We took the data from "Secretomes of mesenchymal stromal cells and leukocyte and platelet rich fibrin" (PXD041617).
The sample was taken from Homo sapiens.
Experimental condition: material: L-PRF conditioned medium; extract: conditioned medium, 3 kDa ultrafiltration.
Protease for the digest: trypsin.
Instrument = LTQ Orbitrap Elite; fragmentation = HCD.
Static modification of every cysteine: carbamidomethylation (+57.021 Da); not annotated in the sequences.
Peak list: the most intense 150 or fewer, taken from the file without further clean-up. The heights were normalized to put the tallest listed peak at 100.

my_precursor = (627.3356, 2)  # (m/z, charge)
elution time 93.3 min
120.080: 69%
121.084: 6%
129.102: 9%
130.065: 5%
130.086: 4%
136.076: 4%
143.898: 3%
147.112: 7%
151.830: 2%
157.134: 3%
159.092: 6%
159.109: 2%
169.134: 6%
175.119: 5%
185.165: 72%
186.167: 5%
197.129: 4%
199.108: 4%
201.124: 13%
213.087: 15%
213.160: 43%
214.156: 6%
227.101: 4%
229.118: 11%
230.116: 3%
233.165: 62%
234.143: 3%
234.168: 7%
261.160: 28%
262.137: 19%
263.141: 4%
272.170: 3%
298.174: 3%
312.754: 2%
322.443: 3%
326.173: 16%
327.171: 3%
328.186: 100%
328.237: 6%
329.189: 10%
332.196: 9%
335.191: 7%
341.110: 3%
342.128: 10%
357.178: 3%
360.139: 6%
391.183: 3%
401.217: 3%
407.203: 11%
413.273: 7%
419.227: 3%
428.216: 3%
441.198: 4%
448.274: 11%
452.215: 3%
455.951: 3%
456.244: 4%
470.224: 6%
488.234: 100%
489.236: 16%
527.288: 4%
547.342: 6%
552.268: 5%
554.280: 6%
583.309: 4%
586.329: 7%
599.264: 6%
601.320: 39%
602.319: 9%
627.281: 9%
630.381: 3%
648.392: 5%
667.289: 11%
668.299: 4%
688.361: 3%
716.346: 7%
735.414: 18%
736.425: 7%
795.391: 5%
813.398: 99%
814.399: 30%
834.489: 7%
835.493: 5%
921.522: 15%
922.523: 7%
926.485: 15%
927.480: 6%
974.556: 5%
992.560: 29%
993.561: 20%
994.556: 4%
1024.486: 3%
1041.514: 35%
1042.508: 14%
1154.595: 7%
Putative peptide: VLDLPDLPEDK
P(correct): 99%
Modified residues: none
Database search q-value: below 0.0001
Source protein: Hypoxia up-regulated protein 1 (HYOU1, Q9Y4L1)
Position in protein: 705-715
Organism: Homo sapiens
Precursor neutral mass: 1252.657 Da
Termini: one end was not made by the enzyme
Fragment annotation: [(129.102, "y1-18"), (130.086, "y1-17"), (147.112, "y1"), (185.165, "a2"), (186.167, "a2 isotope"), (199.108, "internal-PE-28"), (201.124, "internal-LD-28"), (213.087, "internal-PD"), (213.160, "b2"), (227.101, "internal-PE"), (229.118, "internal-LD"), (262.137, "y2"), (263.141, "y2 isotope"), (326.173, "internal-DLP"), (328.186, "b3"), (329.189, "b3 isotope"), (342.128, "internal-PED"), (391.183, "y3"), (407.203, "y7^2"), (441.198, "internal-DLPD"), (470.224, "y4-18"), (488.234, "y4"), (489.236, "y4 isotope"), (552.268, "internal-PDLPE"), (583.309, "y5-18"), (601.320, "y5"), (602.319, "y5 isotope"), (667.289, "internal-PDLPED"), (716.346, "y6"), (795.391, "y7-18"), (813.398, "y7"), (814.399, "y7 isotope"), (926.485, "y8"), (1024.486, "y9-17"), (1041.514, "y9"), (1154.595, "y10")]